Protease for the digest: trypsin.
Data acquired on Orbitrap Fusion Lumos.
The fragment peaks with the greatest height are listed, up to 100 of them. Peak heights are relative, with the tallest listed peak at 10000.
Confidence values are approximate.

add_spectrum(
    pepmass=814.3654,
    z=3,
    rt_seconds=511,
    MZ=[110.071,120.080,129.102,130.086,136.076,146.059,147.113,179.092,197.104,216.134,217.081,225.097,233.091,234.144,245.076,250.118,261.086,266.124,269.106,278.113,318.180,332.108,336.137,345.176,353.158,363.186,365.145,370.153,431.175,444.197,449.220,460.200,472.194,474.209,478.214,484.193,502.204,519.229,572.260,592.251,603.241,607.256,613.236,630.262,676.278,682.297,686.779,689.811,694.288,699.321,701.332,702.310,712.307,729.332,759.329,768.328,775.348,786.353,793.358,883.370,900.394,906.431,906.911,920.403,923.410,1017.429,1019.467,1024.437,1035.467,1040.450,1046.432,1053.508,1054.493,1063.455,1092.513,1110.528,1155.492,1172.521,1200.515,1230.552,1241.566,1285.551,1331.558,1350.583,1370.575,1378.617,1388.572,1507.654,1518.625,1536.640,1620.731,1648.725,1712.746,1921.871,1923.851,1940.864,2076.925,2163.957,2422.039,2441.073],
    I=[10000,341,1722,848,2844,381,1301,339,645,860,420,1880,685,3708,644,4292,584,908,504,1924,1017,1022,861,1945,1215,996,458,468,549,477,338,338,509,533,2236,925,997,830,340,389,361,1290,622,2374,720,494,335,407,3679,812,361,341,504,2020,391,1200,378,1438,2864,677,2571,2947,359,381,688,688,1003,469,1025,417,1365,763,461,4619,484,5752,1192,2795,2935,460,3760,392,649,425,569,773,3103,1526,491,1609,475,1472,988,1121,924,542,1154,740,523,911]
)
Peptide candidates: {"NYSHQVGNYHMGFLVSEDESK": "99%"}
Mods: none
Theoretical neutral mass: 2440.0754 Da
Mass error: -0.4 ppm
Matched intensity: 86%
Backbone bonds with an ion: 19 of 20
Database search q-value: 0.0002
Residues the ladder does not order: N1-Y2
What each peak is: {"imm(H)": 110.071, "imm(F)": 120.080, "y(1)-H2O": 129.102, "y(1)-NH3": 130.086, "imm(Y)": 136.076, "y(1)": 147.113, "SH-CO internal": 197.104, "y(2)-H2O": 216.134, "SE internal": 217.081, "SH internal": 225.097, "y(2)": 234.144, "ED internal": 245.076, "a(2)": 250.118, "b(2)-NH3": 261.086, "HQ internal": 266.124, "HM internal": 269.106, "b(2)": 278.113, "GFL internal": 318.180, "SED internal": 332.108, "MGF internal": 336.137, "y(3)-H2O": 345.176, "SHQ internal": 353.158, "y(3)": 363.186, "b(3)": 365.145, "VSED internal": 431.175, "MGFL internal": 449.220, "y(4)-H2O": 460.200, "GNYH internal": 472.194, "a(4)": 474.209, "y(4)": 478.214, "b(4)-H2O": 484.193, "b(4)": 502.204, "b(10)-NH3(2+)": 592.251, "y(5)": 607.256, "b(5)-NH3": 613.236, "b(5)": 630.262, "y(6)-H2O": 676.278, "y(12)(2+)": 689.811, "y(6)": 694.288, "a(6)": 701.332, "b(6)-NH3": 712.307, "b(6)": 729.332, "b(13)-H2O(2+)": 759.329, "b(13)(2+)": 768.328, "y(7)-H2O": 775.348, "b(7)": 786.353, "y(7)": 793.358, "b(8)-NH3": 883.370, "b(8)": 900.394, "y(8)": 906.431, "a(9)": 1035.467, "b(9)-NH3": 1046.432, "y(9)": 1053.508, "b(9)": 1063.455, "y(10)-H2O": 1092.513, "y(10)": 1110.528, "a(10)": 1172.521, "b(10)": 1200.515, "y(11)": 1241.566, "b(11)": 1331.558, "b(12)-H2O": 1370.575, "y(12)": 1378.617, "b(12)": 1388.572, "b(13)-NH3": 1518.625, "a(14)": 1620.731, "b(14)": 1648.725, "y(15)": 1712.746, "y(17)-H2O": 1921.871, "y(18)": 2076.925, "y(19)": 2163.957, "precursor": 2441.073}